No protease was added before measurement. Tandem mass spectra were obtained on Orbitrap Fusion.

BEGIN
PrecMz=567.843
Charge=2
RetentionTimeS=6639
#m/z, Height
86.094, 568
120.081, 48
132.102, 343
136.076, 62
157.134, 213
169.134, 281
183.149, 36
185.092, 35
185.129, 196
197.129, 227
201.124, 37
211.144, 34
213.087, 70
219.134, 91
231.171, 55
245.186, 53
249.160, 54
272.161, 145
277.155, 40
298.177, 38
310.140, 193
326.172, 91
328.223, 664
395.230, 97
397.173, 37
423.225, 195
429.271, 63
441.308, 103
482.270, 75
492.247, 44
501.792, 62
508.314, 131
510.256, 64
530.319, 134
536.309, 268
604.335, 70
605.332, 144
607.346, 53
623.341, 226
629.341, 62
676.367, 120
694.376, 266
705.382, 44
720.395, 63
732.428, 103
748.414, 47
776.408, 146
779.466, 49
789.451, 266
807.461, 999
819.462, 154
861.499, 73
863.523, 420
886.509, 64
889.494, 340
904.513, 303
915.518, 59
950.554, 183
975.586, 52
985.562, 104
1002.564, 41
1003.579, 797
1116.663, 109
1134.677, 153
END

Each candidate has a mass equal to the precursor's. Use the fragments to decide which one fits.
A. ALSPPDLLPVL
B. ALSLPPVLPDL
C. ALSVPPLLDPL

Answer: A

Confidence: 0.99
Assignments:
b8	807.461
b10	1003.579
y3	328.223
imm. L/I	86.094
y8	863.523
y1	132.102
b9	904.513
internal PV-28	169.134
internal PPDLL	536.309
b8-18	789.451
b7	694.376
internal PV	197.129
a2	157.134
b2	185.129
internal PPDL	423.225
internal PPD	310.140
y9	950.554
prec	1134.677
b3	272.161
b7-18	676.367
b10-18	985.562
y4	441.308
internal LSPP	395.230
internal PDL	326.172
internal PD	213.087
b9-18	886.509
y2	231.171
a10	975.586
a8	779.466
internal LSP	298.177
internal SPPD	397.173
internal LS	201.124
internal LP-28	183.149
internal SP	185.092
internal LP	211.144